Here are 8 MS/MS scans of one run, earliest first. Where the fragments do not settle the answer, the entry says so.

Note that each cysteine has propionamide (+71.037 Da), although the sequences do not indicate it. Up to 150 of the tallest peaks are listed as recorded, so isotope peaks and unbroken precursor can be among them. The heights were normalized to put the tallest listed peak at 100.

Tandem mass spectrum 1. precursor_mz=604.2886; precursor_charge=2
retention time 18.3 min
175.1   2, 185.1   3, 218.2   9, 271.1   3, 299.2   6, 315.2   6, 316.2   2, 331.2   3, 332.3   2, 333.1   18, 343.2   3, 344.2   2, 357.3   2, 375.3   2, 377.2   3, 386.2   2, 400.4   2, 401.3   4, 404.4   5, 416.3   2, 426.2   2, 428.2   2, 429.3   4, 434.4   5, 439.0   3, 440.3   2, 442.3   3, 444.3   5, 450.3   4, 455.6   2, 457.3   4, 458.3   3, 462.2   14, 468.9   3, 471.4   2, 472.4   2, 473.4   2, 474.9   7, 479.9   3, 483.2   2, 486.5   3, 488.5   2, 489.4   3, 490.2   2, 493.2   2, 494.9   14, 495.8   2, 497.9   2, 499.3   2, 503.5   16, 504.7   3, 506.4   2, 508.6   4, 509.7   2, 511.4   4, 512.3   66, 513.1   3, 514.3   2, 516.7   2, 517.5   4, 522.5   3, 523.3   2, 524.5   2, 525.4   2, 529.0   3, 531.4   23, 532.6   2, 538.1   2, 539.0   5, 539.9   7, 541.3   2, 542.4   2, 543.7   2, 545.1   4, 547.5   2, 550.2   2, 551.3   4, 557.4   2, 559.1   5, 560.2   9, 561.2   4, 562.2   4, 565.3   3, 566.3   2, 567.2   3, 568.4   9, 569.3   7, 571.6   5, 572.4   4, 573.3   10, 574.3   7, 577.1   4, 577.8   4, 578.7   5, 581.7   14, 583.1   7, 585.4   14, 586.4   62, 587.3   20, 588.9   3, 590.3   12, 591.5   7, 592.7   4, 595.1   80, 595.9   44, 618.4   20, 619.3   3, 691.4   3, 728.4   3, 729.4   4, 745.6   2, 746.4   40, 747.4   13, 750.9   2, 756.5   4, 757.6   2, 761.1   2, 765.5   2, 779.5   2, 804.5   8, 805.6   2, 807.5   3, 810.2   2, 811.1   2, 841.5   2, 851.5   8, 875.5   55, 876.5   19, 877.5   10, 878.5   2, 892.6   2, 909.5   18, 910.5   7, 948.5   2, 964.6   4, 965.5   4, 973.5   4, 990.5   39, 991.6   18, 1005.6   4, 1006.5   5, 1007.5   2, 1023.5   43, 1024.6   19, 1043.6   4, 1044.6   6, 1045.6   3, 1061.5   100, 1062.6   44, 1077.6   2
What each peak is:
1061.5  b9
595.1  precursor-H2O++
512.3  y8++
875.5  b7
1062.6  b9 iso1
1023.5  y8
746.4  y6 or b6
990.5  b8
531.4  b9++
618.4  b5
876.5  b7 iso1
1024.6  y8 iso1
909.5  y7
991.6  b8 iso1
333.1  y3
503.5  y8-H2O++
462.2  y4 or b4
590.3  y5
573.3  y5-NH3
218.2  y2
910.5  y7 iso1
299.2  b3
315.2  y3-H2O
973.5  b8-NH3
1043.6  b9-H2O
185.1  b2
619.3  b5 iso1
Candidate: AINYRQEDAQ [99%]
Bond coverage: 6 of 9 | Peptide ends: one end was not made by the enzyme

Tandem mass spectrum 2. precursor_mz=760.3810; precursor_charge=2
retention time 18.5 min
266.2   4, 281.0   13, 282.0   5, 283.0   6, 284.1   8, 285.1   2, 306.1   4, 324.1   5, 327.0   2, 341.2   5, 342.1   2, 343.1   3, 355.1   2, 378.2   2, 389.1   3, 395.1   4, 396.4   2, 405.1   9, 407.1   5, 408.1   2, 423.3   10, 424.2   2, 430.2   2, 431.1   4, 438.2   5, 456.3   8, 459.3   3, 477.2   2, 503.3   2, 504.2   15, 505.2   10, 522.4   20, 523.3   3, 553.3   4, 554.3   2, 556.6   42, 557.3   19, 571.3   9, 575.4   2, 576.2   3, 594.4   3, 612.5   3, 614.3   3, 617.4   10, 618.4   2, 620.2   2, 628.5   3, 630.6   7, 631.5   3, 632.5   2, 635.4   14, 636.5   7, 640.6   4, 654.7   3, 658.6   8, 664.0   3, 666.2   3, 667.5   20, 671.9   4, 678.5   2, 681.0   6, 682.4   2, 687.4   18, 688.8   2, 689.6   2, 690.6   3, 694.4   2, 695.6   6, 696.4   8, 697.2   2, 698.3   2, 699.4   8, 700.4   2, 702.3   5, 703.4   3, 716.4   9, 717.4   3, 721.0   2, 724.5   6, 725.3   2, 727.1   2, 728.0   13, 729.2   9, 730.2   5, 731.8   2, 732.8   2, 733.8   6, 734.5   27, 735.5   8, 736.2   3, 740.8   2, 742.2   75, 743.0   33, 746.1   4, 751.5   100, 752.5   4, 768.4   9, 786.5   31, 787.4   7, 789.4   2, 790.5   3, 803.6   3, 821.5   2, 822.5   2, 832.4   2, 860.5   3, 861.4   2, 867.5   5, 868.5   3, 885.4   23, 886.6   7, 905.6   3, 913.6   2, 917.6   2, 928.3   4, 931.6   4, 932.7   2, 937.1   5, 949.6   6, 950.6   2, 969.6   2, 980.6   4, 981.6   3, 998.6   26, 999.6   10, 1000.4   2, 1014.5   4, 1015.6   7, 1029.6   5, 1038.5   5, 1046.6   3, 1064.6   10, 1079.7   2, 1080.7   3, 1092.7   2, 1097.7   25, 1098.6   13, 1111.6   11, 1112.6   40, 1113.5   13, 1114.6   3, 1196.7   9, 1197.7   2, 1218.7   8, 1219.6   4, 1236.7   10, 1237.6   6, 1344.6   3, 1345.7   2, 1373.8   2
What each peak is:
751.5  precursor-H2O++
786.5  y7
734.5  b7
998.6  y9
1097.7  y10
885.4  y8
667.5  y12++
522.4  b5
504.2  b5-H2O
635.4  b6
1098.6  y10 iso1
1064.6  b10
999.6  y9 iso1
617.4  b6-H2O
423.3  b4
1236.7  b12
571.3  y5
1196.7  y11
768.4  y7-H2O
405.1  b4-H2O
716.4  b7-H2O
735.5  b7 iso1
658.6  y12-H2O++
284.1  y2
1218.7  b12-H2O
456.3  y4
699.4  y6
886.6  y8 iso1
787.4  y7 iso1
636.5  b6 iso1
1237.6  b12 iso1
949.6  b9
867.5  y8-H2O
324.1  b3
980.6  y9-H2O
553.3  y5-H2O
306.1  b3-H2O
931.6  b9-H2O
523.3  b5 iso1
717.4  b7-H2O iso1
803.6  b8-H2O
1046.6  b10-H2O
932.7  b9-H2O iso1
821.5  b8
1197.7  y11 iso1
950.6  b9 iso1
618.4  b6-H2O iso1
700.4  y6 iso1
424.2  b4 iso1
Candidate: EGHVVLVSQN(deam)GDHK [99%]
Bond coverage: 10 of 13

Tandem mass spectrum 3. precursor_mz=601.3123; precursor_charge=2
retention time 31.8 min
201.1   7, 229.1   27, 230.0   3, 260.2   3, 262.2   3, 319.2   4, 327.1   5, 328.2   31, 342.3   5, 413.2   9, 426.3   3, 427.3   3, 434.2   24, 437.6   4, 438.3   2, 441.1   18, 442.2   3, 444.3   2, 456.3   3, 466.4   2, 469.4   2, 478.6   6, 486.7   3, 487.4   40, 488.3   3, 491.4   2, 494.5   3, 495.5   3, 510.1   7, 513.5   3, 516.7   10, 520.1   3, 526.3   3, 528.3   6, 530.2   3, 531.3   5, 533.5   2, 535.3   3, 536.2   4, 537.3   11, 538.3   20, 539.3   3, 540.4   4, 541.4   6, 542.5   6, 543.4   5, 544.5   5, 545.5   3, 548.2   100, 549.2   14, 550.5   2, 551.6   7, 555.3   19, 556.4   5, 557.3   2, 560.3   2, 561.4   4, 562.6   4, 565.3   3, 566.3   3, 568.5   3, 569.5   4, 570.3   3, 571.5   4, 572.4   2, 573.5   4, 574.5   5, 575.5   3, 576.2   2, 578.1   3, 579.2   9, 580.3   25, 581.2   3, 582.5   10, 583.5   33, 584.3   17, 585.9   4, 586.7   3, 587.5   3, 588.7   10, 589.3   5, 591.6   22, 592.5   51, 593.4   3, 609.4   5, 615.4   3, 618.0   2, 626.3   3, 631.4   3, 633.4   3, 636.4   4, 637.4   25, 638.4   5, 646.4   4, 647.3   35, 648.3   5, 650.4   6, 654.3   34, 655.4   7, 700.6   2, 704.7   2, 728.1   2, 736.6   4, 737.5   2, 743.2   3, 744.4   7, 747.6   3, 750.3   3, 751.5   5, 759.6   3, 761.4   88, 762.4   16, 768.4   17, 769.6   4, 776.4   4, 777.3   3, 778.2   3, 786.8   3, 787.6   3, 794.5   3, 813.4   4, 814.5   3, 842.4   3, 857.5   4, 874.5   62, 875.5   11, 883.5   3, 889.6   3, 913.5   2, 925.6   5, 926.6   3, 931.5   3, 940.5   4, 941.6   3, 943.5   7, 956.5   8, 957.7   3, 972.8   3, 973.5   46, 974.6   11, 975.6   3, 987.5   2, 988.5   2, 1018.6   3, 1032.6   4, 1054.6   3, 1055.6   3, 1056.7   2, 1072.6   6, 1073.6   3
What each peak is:
548.2  y5
761.4  y7
874.5  y8
592.5  precursor-H2O++
973.5  y9
487.4  y9++
647.3  y6
654.3  b6
328.2  b3
229.1  b2
637.4  b6-NH3
434.2  y4
538.3  b5-NH3
555.3  b5
441.1  b4
768.4  b7
762.4  y7 iso1
549.2  y5 iso1
974.6  y9 iso1
537.3  b5-H2O
875.5  y8 iso1
413.2  a4
655.4  b6 iso1
556.4  b5 iso1
638.4  b6-NH3 iso1
648.3  y6 iso1
636.4  b6-H2O
319.2  y3
940.5  b9
769.6  b7 iso1
539.3  b5-NH3 iso1
442.2  b4 iso1
530.2  y5-H2O
883.5  b8
262.2  y2
Candidate: VEVLNVNN(deam)GSR [98%]
Bond coverage: 8 of 10

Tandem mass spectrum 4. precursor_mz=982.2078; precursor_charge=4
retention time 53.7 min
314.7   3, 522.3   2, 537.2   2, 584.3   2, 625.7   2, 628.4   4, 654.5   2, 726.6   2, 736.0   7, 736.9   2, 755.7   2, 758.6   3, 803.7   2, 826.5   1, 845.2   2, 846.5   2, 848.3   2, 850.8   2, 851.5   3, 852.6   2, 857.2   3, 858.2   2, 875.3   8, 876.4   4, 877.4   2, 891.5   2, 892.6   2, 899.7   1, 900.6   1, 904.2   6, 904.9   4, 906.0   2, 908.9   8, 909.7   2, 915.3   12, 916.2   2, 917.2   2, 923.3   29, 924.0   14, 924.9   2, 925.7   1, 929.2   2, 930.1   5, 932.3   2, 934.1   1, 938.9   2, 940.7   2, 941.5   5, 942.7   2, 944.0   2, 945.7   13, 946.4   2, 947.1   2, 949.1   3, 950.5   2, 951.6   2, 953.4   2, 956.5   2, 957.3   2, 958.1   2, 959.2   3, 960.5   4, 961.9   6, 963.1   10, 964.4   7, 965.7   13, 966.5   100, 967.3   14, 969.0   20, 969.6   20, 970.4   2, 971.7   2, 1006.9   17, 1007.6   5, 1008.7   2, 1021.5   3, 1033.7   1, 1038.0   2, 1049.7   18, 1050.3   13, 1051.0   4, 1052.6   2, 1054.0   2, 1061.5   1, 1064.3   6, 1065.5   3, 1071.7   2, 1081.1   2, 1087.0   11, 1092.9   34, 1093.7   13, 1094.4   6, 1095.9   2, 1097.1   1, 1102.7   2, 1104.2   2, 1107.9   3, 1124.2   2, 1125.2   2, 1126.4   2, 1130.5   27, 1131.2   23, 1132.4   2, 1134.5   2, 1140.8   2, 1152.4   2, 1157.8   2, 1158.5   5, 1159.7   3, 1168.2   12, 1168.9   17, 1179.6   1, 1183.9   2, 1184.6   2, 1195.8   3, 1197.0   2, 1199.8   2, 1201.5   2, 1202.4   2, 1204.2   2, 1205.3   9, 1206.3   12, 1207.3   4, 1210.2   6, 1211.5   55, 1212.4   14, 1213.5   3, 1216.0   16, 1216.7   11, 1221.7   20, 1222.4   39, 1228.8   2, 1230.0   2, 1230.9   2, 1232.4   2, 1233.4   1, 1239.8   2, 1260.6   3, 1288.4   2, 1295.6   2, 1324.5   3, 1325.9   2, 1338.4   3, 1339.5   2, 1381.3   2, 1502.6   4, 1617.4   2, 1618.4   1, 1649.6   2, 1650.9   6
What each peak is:
1211.5  y34+++
1092.9  y31+++
1130.5  a9 or y32+++
1006.9  y29+++
1206.3  y23++
1168.2  y33+++
1087.0  y31-H2O+++
1158.5  b9
941.5  y8-H2O
628.4  y5
1159.7  b9 iso1
971.7  y18++
537.2  b4
942.7  y8-H2O iso1
Candidate: FM(ox)ELLEEIHGSGRPGEGQ(deam)GPMGEYGPPPSEDLPSRR [75%]

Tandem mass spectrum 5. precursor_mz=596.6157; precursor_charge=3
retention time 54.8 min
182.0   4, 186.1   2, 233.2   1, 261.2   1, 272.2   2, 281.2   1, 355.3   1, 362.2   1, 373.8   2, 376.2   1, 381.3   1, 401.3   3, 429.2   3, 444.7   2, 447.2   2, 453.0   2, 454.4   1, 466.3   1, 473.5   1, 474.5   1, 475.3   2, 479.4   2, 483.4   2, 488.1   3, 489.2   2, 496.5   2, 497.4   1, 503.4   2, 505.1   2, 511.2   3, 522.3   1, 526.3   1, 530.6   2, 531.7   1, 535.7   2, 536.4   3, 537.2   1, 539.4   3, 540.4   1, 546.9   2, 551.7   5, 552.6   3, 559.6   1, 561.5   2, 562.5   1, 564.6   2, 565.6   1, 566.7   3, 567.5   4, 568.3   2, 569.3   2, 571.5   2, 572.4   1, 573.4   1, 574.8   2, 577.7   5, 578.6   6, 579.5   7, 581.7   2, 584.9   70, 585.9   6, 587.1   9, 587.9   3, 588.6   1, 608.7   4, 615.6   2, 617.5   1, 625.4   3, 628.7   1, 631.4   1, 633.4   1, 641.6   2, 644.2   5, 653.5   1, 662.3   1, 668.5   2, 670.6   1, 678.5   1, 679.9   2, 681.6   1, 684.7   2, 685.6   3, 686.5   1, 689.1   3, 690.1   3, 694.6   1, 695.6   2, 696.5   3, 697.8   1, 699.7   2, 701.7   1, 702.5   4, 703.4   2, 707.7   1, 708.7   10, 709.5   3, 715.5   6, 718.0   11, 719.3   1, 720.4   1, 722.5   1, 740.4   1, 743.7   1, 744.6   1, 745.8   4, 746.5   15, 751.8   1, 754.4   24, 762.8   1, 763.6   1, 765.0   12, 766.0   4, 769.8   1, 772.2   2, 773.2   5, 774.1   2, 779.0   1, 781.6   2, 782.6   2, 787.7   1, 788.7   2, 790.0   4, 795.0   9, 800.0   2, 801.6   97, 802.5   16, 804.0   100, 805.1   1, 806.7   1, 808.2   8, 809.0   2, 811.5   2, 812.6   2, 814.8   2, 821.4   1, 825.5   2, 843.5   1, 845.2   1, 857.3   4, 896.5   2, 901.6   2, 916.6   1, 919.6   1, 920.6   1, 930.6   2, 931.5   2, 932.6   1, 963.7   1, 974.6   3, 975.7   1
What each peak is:
801.6  y13++
708.7  y11++
625.4  y5
811.5  y6
Candidate: GQGEEALKYWEDAYK isolated at M+1 [99%]
Bond coverage: 4 of 14

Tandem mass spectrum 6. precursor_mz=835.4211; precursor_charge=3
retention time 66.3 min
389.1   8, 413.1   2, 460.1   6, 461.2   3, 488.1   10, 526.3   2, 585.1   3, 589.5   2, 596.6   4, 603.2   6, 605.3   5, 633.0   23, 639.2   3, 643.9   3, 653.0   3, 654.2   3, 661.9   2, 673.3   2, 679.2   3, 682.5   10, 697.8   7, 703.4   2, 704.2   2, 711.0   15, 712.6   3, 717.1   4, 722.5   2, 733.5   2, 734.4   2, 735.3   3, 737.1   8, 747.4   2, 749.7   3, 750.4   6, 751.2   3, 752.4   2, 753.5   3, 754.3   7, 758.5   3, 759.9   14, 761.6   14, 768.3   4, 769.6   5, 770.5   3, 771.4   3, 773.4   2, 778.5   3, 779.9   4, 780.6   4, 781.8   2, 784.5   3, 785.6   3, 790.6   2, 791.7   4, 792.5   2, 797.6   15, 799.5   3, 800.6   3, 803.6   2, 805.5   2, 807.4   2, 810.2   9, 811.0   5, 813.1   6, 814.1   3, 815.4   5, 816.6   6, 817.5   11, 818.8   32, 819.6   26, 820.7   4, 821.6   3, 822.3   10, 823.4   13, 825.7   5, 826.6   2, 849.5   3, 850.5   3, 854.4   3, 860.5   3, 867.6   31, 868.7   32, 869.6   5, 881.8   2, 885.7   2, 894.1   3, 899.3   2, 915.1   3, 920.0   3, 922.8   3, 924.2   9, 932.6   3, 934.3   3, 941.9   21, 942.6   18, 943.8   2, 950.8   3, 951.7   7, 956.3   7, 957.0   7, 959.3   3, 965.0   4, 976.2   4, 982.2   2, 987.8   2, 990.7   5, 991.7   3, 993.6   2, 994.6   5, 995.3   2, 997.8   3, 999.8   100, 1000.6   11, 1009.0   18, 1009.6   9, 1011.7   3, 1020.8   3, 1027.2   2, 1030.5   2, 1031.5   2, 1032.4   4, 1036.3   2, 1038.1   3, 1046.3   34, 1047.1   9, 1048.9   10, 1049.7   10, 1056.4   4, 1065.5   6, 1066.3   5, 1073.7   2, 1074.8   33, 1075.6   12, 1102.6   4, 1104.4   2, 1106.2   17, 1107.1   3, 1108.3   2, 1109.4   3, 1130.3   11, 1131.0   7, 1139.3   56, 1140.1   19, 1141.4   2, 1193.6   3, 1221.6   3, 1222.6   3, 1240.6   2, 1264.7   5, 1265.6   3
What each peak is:
999.8  y19++
818.8  y16++
868.7  y17++
867.6  b7
633.0  y12++
941.9  y18++
1106.2  y21++
711.0  y14++
761.6  y15++
1048.9  y20++
682.5  y13++
822.3  b15++
488.1  b4-H2O
389.1  b3-H2O
1264.7  y12
768.3  b6
860.5  y8
1265.6  y12 iso1
1030.5  y10
747.4  y7
Candidate: EYNVDFVDTGVPHAVIEVSDVAK isolated at M+1 [99%]
Bond coverage: 13 of 22

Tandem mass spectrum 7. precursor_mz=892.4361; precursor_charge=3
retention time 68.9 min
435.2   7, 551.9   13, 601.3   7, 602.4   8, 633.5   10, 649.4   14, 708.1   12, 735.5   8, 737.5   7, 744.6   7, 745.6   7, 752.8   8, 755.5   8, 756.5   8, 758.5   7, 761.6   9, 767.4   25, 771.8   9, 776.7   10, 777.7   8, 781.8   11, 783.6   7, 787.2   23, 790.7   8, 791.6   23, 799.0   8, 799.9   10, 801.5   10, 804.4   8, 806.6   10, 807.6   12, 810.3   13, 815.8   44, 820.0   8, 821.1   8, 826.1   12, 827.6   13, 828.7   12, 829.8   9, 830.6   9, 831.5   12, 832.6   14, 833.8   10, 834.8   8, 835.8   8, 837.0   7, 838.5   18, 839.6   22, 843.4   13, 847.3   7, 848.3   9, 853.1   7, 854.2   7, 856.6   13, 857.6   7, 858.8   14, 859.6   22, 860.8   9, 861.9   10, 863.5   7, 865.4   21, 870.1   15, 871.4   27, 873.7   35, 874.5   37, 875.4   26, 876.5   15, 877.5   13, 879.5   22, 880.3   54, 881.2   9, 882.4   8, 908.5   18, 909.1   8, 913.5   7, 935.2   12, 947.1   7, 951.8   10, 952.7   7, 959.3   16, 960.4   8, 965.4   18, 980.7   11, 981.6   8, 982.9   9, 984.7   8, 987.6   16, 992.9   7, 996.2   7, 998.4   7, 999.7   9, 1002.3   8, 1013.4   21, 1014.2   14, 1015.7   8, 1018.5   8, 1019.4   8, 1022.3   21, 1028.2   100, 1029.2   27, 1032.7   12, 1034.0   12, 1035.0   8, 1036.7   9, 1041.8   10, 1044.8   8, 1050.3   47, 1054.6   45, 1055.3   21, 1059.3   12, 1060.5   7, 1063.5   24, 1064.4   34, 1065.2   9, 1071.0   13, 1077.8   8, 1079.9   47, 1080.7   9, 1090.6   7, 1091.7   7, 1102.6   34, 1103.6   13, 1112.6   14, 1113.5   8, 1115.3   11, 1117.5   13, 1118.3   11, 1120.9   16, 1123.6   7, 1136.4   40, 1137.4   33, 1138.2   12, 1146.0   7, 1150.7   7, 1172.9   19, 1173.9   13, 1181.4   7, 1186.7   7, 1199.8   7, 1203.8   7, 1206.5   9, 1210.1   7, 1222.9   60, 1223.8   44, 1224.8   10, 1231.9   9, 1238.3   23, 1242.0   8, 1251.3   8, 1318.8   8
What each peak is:
1102.6  y9
838.5  y14++
649.4  y5
1112.6  b11
1071.0  b20++
1103.6  y9 iso1
1059.3  y19++
1113.5  b11 iso1
1123.6  y20++
435.2  y3
Candidate: VITDEPSGTVILMDTPENIDVMER isolated at M+1 [35%]

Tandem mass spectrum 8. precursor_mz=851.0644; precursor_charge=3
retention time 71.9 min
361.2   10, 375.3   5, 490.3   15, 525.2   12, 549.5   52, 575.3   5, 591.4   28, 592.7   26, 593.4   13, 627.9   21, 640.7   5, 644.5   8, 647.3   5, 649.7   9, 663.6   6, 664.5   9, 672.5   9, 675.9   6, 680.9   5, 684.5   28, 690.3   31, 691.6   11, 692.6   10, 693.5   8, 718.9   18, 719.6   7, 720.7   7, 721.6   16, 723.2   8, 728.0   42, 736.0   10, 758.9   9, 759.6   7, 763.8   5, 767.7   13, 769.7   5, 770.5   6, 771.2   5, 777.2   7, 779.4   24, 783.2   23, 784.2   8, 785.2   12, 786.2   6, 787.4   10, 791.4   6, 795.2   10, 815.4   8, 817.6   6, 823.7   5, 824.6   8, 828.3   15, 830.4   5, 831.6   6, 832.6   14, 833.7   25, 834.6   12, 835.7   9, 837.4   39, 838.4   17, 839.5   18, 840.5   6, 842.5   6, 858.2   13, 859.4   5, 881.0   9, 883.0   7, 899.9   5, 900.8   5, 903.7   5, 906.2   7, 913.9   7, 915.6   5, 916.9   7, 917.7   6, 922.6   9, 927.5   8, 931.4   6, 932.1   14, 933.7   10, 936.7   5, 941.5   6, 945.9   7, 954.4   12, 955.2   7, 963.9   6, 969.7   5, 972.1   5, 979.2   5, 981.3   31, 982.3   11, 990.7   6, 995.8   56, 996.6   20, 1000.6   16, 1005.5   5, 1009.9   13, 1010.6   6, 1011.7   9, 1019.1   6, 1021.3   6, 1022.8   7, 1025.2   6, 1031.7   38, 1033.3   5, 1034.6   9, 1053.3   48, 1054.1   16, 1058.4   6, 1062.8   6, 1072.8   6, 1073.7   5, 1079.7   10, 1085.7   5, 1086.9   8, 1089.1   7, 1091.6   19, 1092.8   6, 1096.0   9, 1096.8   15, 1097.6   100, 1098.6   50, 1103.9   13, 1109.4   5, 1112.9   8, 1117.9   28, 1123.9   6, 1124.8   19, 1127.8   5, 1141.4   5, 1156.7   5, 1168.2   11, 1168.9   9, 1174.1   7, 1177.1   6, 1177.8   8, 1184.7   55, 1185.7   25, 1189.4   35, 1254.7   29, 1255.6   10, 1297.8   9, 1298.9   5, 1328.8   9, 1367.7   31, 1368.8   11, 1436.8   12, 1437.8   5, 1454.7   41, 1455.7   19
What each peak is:
1097.6  y9
1184.7  y10
549.5  y9++
1098.6  y9 iso1
728.0  b13++
1454.7  b13
837.4  y7
1031.7  b18++
1189.4  b21++
690.3  y6
1367.7  b12
981.3  b17++
1254.7  b11
591.4  y5
684.5  b12++
1185.7  y10 iso1
627.9  b11++
1091.6  b10
1455.7  b13 iso1
1124.8  b20++
718.9  b13-H2O++
838.4  y7 iso1
1000.6  y8
490.3  y4
858.2  b15++
1368.8  b12 iso1
1255.6  b11 iso1
1034.6  b9
649.7  y11++
881.0  y15++
1297.8  y11
922.6  b16-H2O++
1112.9  y19++
644.5  b6
759.6  y13++
1089.1  b19++
1177.1  y20++
1092.8  b10 iso1
791.4  b7
1298.9  y11 iso1
823.7  y14++
375.3  y3
Candidate: VVEGMQFDQGYLSPYFVTDAER [99%]
Bond coverage: 18 of 21 | Peptide ends: one end was not made by the enzyme

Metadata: Digestion enzyme: trypsin. The spectra come from LTQ Orbitrap Velos, and fragmentation was by CID. Expect fragment mass errors of up to 0.5 m/z.